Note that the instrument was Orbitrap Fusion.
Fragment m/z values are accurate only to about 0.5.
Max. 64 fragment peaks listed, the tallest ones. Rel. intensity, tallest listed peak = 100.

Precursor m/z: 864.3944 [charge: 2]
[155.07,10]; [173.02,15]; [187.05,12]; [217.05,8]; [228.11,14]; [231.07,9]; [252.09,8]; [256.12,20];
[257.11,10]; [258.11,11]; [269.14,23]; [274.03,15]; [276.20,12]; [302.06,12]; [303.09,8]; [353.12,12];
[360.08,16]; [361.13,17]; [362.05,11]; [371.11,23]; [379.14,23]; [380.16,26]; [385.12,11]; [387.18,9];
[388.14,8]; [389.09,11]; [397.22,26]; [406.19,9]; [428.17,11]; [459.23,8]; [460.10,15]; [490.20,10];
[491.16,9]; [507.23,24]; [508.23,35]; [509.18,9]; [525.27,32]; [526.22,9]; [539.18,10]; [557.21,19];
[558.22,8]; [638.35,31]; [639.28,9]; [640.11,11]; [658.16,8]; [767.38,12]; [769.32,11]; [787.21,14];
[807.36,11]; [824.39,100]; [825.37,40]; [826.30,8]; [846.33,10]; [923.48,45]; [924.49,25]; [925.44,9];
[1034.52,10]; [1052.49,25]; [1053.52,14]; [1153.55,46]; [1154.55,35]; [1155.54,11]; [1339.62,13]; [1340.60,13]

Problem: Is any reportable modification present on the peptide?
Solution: Yes. Mods: a heavy SILAC label on K16.

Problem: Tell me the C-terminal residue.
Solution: Lysine (K)

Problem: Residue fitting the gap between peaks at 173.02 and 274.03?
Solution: Spacing 101.01 -> threonine (T), residue mass 101.05.

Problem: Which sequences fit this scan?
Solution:
- DGTDGETEVGEIQQNK(+8.01) 0.99

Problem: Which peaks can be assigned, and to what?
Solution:
155.07  y1 +K(+8.01)
269.14  y2 +N
397.22  y3 +Q
525.27  y4 +Q
638.35  y5 +I
767.38  y6 +E
824.39  y7 +G
923.48  y8 +V
1052.49  y9 +E
1153.55  y10 +T
1339.62  y12 +GE
173.02  b2 +DG
274.03  b3 +T
389.09  b4 +D
252.09  y2-NH3
379.14  y3-H2O
380.16  y3-NH3
507.23  y4-H2O
508.23  y4-NH3
1034.52  y9-H2O
256.12  b3-H2O
371.11  b4-H2O
428.17  b5-H2O
557.21  b6-H2O
658.16  b7-H2O
787.21  b8-H2O
361.13  a4
807.36  y7-NH3 or y15^2
509.18  y4-NH3 M+1
526.22  y4 M+1
558.22  b6-H2O M+1
639.28  y5 M+1
825.37  y7 M+1
924.49  y8 M+1
1053.52  y9 M+1
1154.55  y10 M+1
1340.60  y12 M+1

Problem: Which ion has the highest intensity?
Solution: The ion y7 gives the peak at m/z 824.39; it corresponds to the last 7 residues (GEIQQNK), charge 1+.

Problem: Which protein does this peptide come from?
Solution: Zinc finger CCHC domain-containing protein 8 (ZCCHC8, Q6NZY4), residues 340 to 355.

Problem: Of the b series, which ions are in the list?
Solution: b2, b3 and b4.

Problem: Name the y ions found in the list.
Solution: y1, y2, y3, y4, y5, y6, y7, y8, y9, y10 and y12.